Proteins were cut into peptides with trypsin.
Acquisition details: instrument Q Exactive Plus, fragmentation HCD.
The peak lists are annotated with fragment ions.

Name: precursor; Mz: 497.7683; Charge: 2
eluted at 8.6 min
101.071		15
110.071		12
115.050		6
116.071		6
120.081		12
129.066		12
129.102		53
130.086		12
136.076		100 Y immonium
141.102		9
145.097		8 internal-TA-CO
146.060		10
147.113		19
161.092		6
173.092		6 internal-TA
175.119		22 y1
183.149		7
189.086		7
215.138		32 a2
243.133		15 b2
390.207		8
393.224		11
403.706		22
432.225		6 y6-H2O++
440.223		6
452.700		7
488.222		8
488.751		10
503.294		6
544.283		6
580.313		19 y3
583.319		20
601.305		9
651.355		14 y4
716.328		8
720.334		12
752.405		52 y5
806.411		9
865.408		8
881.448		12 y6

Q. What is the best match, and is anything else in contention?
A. LETAYK[+114.0429]R
Probability: 0.99

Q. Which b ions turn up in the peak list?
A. b2.

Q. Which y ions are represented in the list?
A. y1, y3, y4, y5 and y6.

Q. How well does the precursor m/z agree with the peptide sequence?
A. Computed m/z 497.7694, giving -2.3 ppm error.